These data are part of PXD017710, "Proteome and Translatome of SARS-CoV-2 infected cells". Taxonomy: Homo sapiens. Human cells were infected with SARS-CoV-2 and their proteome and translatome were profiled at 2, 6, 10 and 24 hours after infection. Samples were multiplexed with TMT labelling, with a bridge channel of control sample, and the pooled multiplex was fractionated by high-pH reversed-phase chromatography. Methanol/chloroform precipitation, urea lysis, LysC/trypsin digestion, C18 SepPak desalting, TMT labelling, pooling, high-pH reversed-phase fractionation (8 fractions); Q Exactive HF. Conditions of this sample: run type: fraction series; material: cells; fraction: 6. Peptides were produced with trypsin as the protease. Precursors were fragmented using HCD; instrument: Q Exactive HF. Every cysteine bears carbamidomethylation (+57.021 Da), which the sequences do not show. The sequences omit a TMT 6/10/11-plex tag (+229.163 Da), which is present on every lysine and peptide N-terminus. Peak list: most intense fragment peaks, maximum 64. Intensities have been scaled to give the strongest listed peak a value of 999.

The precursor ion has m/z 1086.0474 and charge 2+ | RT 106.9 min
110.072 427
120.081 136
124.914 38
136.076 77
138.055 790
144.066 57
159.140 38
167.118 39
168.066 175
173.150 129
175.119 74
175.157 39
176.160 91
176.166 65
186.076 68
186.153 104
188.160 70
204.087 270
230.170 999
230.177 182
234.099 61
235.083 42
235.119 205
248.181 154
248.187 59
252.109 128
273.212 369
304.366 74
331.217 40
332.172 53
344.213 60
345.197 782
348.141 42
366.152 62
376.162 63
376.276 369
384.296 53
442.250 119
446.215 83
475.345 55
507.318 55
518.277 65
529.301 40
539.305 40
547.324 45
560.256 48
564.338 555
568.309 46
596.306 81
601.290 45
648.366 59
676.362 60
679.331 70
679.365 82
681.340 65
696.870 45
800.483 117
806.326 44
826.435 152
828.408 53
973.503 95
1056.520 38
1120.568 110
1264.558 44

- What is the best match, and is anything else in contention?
  DPPHNNFFFFDGMK
ID confidence: 99%
Alternatives: none in contention

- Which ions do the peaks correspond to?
  110.07: imm. H
120.08: imm. F
230.17: cleaved tag
332.17: int PPH
345.20: b1
366.15: int HNN
376.16: int NNF
376.28: y1
442.25: b2
446.22: int PPHN
507.32: y2
539.31: b3
560.26: int PPHNN
564.34: y3
648.37: a4
676.36: b4
679.37: y4
826.44: y5
973.50: y6
1120.57: y7

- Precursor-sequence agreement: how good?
  The theoretical value, m/z 1086.0429, yields a relative error of +4.2 ppm.

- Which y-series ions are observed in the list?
  y1, y2, y3, y4, y5, y6 and y7.

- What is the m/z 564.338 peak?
  Peak m/z 564.338 -> y3: the last 3 residues (GMK), charge 1+.

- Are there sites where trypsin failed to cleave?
  Count: 0.